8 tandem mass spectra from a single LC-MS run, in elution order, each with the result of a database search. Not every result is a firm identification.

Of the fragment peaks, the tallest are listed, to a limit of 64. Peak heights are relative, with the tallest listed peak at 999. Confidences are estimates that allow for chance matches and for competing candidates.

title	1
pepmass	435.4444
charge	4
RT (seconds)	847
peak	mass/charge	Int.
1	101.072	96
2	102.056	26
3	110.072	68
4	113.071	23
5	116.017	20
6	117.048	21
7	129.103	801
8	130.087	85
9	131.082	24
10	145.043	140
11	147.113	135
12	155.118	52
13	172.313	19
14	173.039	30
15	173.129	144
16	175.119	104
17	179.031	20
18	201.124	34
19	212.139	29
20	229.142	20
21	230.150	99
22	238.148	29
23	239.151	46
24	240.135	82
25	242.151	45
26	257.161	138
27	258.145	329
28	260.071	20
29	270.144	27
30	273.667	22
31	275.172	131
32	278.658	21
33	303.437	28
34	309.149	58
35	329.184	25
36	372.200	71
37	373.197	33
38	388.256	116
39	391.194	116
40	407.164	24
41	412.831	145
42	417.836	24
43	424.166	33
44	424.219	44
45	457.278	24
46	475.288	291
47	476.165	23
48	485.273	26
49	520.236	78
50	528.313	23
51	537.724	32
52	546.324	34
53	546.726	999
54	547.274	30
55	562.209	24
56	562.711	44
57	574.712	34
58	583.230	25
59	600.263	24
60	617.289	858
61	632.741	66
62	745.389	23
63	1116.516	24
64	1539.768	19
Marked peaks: -
Best match: no peptide assigned

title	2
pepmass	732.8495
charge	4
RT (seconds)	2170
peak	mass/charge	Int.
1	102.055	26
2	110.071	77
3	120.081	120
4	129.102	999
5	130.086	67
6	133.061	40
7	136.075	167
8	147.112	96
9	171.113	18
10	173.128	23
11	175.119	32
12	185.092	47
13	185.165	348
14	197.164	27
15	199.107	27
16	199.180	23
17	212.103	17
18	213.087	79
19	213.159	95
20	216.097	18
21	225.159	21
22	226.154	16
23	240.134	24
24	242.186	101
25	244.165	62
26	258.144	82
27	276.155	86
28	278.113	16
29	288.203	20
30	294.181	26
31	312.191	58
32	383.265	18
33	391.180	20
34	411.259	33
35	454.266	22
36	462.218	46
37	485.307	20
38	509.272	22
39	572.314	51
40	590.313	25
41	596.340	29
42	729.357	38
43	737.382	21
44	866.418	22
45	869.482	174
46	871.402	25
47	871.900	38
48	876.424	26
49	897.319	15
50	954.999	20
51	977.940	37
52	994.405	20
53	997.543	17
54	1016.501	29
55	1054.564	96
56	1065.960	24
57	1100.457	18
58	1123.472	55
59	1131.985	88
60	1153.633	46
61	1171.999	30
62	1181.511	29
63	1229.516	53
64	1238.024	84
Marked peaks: -
Best match: none found

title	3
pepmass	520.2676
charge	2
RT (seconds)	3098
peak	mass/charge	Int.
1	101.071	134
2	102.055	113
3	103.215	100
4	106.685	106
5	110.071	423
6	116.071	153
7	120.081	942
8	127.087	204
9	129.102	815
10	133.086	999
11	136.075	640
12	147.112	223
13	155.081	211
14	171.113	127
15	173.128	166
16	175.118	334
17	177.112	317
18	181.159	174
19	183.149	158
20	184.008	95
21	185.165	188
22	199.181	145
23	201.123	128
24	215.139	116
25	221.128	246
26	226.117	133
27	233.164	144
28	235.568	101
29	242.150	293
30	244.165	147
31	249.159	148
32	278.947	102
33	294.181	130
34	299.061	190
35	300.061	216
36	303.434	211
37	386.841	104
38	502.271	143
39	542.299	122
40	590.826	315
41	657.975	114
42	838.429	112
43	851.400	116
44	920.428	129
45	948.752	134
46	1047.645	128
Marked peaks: -
Best match: unassigned

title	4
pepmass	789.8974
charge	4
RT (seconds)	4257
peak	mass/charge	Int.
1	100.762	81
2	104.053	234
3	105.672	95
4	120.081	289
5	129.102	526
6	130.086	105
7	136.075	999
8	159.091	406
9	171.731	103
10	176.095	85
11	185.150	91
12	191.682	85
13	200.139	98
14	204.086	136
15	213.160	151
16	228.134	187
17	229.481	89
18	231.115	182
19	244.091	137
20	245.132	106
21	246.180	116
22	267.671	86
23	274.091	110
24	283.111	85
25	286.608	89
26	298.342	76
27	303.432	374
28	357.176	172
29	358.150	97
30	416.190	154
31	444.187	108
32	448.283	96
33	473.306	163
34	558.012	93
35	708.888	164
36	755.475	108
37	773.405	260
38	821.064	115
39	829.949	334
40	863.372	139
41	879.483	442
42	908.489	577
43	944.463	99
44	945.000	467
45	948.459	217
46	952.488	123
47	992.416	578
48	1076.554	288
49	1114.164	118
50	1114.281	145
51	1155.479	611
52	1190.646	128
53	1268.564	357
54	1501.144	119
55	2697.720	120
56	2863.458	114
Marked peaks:
  246.180 y2+
  473.306 y4+
  948.459 y9+
  1076.554 y10+
  708.888 y13++
  773.405 y14++
  829.949 y15++
  879.483 y16++
  945.000 y17++
  863.372 b7+
  992.416 b8+
  1155.479 b9+
  1268.564 b10+
  129.102 y1-H2O+
  130.086 y1-NH3+
  200.139 NI-CO internal
  213.160 VI internal
  228.134 NI internal
  231.115 MV internal
  244.091 EN internal
  245.132 IM internal
  357.176 IEN internal
  104.053 imm(M)
  120.081 imm(F)
  136.075 imm(Y)
Best match: KLEDDFDEYIMVIENIIKSGSDEVQVK
Confidence: probable
Close rivals: none found
Calculated monoisotopic mass: 3155.5584 Da; Intensity explained: 63%; Protein: Complement C3 (C3, Q2UVX4); Order taken from the database: K1-D7, N15-I17, S19-E23, V24-Q25, V26-K27

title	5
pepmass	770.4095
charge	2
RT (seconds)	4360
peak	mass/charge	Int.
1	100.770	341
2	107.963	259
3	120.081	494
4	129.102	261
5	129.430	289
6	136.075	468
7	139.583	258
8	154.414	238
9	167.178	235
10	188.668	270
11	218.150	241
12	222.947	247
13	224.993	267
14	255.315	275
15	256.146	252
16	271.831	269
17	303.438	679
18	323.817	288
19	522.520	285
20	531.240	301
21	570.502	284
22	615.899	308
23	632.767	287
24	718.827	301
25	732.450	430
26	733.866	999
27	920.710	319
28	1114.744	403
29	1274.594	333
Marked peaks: -
Best match: no reliable match

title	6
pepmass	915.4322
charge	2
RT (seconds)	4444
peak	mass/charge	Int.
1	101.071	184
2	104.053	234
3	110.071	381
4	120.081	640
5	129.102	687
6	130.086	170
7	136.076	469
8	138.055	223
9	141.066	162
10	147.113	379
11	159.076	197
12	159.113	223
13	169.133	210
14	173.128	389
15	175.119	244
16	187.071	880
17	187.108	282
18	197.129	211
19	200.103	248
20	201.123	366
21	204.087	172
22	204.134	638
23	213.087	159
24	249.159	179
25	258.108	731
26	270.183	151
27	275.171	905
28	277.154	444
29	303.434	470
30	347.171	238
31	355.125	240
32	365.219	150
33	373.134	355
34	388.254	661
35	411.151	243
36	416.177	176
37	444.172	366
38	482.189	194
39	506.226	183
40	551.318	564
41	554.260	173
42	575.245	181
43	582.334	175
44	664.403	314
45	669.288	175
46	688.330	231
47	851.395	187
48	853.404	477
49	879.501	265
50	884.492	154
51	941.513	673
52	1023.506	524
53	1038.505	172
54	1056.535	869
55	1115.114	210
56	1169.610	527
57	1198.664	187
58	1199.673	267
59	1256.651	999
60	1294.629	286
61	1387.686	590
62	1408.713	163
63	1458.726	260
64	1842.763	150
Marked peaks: -
Best match: not identified
Part of the spectrum fits: GEADAMSLDGGYLYIAGK [z=2] - y1+ 147.113, b2+ 187.071, y2+ 204.134, b3+ 258.108, y3+ 275.171, b4+ 373.134, y4+ 388.254, b5+ 444.172, y5+ 551.318, y6+ 664.403, y8+ 884.492, y9+ 941.513, y10+ 1056.535, y12+ 1256.651, y13+ 1387.686, y14+ 1458.726

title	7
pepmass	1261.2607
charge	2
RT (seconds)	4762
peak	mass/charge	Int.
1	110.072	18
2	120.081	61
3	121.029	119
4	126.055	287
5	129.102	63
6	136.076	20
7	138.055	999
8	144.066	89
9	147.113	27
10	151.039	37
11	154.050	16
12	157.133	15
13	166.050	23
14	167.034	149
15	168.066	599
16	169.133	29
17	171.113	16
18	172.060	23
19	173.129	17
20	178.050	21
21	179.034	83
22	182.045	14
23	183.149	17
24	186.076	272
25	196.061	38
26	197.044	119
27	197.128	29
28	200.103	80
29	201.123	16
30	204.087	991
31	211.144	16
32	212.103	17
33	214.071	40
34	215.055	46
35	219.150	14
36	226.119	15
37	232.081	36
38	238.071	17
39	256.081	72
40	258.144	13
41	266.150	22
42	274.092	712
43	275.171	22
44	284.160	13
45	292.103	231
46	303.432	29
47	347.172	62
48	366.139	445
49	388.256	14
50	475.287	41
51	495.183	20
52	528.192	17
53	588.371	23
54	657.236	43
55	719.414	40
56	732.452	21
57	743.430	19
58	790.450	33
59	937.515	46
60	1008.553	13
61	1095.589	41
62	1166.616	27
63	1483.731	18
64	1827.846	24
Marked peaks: -
Best match: none found

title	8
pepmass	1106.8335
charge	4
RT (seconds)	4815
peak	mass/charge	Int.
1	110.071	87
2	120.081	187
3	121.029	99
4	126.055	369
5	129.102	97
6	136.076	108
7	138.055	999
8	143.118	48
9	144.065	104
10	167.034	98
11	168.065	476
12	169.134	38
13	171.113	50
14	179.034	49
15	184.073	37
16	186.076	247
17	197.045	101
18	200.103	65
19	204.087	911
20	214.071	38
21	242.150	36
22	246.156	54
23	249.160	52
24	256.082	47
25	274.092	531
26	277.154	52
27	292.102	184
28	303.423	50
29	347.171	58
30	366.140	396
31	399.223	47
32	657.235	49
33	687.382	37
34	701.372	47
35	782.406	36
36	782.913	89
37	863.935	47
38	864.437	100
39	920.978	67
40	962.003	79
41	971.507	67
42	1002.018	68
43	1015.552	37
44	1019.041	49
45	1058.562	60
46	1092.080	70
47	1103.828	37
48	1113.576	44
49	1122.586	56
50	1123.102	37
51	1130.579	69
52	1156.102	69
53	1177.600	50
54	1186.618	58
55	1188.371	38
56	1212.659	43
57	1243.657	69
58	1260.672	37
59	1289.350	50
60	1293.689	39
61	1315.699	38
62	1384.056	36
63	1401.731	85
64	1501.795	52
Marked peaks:
  246.156 y2+
  687.382 y6+
  1015.552 y9+
  1130.579 y10+
  1243.657 y11+
  1401.731 y13+
  701.372 y13++
  277.154 b2+
  782.406 b12++
  863.935 b13++
  1289.350 b32+++
  1113.576 y20-NH3++
  1177.600 y21-NH3++
  962.003 b15-H2O++
  1019.041 b16-NH3++
  249.160 a2+
  110.071 imm(H)
  120.081 imm(F)
  136.076 imm(Y)
Best match: YIFHSFIERLWAYLTIQQLLEQMVSALDAEKQALEAR
Confidence: probable
Close rivals: none found
Calculated monoisotopic mass: 4423.3039 Da; Intensity explained: 16%; Protein: Inter-alpha-trypsin inhibitor heavy chain H4 (ITIH4, Q3T052); Order taken from the database: Y1-I2, F3-A12, L14-V24, S25-A26, A29-K31, A33-E35, A36-R37

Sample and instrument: Organisms in this study: Homo sapiens and Mycobacterium tuberculosis H37Rv. Sample conditions: material: exhaled breath condensate; extract: total protein, trypsin digest. Proteolytic enzyme: trypsin. Instrument of acquisition: Q Exactive HF-X.